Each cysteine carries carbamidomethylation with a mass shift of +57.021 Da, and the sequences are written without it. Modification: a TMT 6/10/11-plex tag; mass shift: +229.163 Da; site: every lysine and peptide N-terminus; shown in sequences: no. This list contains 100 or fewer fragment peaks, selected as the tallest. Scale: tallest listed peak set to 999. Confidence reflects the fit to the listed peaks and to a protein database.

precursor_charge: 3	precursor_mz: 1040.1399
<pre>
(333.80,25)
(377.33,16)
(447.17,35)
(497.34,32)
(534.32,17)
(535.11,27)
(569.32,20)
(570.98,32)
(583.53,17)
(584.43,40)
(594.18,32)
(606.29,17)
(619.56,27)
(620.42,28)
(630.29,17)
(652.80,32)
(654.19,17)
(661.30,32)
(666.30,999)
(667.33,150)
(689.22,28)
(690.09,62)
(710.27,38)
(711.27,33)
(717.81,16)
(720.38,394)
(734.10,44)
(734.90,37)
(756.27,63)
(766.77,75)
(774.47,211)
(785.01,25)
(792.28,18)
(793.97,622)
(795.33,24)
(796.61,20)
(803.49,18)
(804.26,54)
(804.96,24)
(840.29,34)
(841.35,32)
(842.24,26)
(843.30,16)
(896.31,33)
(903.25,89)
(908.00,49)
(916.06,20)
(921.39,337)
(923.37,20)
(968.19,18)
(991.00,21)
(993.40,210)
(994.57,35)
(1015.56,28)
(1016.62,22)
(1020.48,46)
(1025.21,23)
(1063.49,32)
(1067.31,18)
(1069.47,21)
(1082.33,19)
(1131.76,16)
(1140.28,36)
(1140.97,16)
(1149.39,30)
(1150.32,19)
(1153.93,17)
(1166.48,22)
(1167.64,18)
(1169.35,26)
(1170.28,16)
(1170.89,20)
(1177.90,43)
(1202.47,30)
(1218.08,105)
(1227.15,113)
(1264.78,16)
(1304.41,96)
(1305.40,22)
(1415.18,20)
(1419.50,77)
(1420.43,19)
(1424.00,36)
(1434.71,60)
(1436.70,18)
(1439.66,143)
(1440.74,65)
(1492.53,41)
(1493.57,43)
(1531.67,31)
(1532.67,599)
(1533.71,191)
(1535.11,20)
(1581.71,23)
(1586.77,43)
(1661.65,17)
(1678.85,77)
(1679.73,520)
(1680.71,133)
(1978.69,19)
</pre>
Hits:
1. TSFDQDS(ph)DVDIFPSDFPTEPPSLPR - 0.90
Modified residues: phosphorylation on S7 | Chemical formula: C133[13C]4H202N30[15N]O50P | Calculated monoisotopic mass: 3117.4059 Da | Precursor error: -2.6 ppm | Matched intensity: 67% | Bond coverage: 11 of 24 | Source protein: DNA topoisomerase 2-beta (TOP2B, Q02880) | Location: 1575-1599 | Precursor neutral mass: 3117.398 Da
Marked peaks:
mz,ion
333.80,y6(2+)
569.32,y5
570.98,y10(2+)
666.30,y6
667.33,y6 isotope
720.38,y13(2+)
793.97,y14(2+)
795.33,y7
896.31,y8
908.00,y16(2+)
923.37,b6
993.40,y9
994.57,y9 isotope
1177.90,b19-H3PO4(2+)
1218.08,b19-H2O(2+)
1227.15,b19(2+)
1304.41,b9
1305.40,b9 isotope
1415.18,b23-H2O(2+)
1419.50,b10
1420.43,b10 isotope
1434.71,b11-H3PO4
1439.66,y13
1440.74,y13 isotope
1532.67,b11
1533.71,b11 isotope
1581.71,b12-H3PO4
1586.77,y14
1678.85,b13-H3PO4
1679.73,b12
1680.71,b12 isotope

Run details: Source organism: Homo sapiens. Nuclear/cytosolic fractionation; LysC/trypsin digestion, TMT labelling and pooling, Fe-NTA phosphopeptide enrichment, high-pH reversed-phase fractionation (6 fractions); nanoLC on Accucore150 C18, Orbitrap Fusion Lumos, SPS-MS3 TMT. Sample details: strain: HEK293T; material: cells; extract: phosphopeptide enrichment (Fe-NTA); fraction: 5. enzyme=trypsin. Instrument = Orbitrap Fusion Lumos; fragmentation = CID. Fragment m/z values are accurate only to about 0.5.